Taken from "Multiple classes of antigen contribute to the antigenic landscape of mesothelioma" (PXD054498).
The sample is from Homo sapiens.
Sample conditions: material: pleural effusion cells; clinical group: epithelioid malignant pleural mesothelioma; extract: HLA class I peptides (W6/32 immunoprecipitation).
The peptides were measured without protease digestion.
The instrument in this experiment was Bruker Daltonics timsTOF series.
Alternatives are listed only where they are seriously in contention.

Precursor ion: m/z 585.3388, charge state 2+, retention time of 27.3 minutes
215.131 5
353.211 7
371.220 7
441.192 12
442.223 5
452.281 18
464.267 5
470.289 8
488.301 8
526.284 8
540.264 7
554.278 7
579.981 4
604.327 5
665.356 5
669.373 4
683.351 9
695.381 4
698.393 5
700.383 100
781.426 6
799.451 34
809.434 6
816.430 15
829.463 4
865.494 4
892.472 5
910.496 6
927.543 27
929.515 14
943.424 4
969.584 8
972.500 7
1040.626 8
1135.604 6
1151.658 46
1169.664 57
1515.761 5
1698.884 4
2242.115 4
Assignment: EIKVPDVELK [0.99]
Mods: none | Error: -6.2 ppm | Matched intensity: 66% | Protein's organism: Homo sapiens | Measured neutral mass: 1168.663 Da
Matched peaks: {"700.38": "y(6)", "1169.66": "p", "799.45": "y(7)", "927.54": "y(8)", "452.28": "b(4)-H2O", "441.19": "int(PDVE)", "683.35": "y(6)-NH3", "1040.63": "y(9)", "488.30": "y(4)", "470.29": "b(4)", "554.28": "int(PDVEL)", "371.22": "b(3)", "353.21": "b(3)-H2O", "910.50": "b(8)", "781.43": "b(7)", "215.13": "a(2)", "665.36": "b(6)-NH3", "464.27": "y(8)²⁺", "892.47": "b(8)-H2O"}